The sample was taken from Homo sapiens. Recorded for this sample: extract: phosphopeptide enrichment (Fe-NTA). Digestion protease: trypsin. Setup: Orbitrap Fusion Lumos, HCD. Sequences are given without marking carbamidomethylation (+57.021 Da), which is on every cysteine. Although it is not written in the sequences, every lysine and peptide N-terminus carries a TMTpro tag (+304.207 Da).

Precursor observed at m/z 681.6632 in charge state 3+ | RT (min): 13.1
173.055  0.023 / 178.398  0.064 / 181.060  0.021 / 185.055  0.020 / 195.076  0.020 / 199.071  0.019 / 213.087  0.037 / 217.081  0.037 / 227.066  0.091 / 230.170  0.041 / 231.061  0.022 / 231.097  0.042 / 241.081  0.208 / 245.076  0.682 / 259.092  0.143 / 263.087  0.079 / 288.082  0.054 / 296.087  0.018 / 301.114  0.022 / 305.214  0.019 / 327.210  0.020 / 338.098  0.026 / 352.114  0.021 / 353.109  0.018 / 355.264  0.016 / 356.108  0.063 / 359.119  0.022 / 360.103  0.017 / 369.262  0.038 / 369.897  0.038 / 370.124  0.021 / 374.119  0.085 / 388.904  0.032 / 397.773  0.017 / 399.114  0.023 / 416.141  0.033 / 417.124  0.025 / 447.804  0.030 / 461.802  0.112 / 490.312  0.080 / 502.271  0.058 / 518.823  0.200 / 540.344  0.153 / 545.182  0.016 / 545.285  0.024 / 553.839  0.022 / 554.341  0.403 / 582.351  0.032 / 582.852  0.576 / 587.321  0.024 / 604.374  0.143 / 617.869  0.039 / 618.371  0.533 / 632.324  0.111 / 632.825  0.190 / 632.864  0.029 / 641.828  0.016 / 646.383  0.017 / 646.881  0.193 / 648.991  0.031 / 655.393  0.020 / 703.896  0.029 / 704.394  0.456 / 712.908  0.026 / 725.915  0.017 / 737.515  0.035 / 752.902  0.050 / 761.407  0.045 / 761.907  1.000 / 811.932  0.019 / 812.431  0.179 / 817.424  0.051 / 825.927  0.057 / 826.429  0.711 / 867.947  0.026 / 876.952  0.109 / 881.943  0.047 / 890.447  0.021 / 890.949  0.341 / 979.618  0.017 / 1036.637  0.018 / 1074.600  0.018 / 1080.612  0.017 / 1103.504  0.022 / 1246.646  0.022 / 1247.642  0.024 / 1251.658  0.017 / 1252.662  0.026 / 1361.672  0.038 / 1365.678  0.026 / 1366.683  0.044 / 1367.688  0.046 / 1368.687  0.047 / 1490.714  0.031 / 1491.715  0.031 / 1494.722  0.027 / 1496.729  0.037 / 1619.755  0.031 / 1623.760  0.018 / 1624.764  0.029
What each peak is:
173.06,internal GD
231.06,internal DD
231.10,internal EE-28
241.08,internal EE-18
245.08,y2-18
259.09,internal EE
263.09,y2
288.08,internal GDD
301.11,internal GAGD
305.21,tag ion
359.12,internal AGDD
360.10,internal DDE
369.26,b1^2
374.12,y3-18
397.77,b2^2
417.12,internal GDDE
461.80,b3^2
490.31,b4^2
518.82,b5^2
554.34,b6^2
582.85,b7^2
618.37,b8^2
646.88,b9^2
704.39,b10^2
737.52,b1
752.90,b11-18^2
761.91,b11^2
817.42,b12-18^2
826.43,b12^2
881.94,b13-18^2
890.95,b13^2
979.62,b4
1036.64,b5
Rank 1: KGQGGAGAGDDEEED [99%]
Modifications: only the fixed ones
Chemical formula: C70[13C]14H133N19[15N]4O35
Precursor error: -0.4 ppm
Intensity explained: 70%
Bond coverage: 13 of 14
Protein match: Small ribosomal subunit protein uS4 (RPS9, P46781)
Protein positions: 180-194
Observed mass: 2041.968 Da
Order not shown by the fragments: E14-D15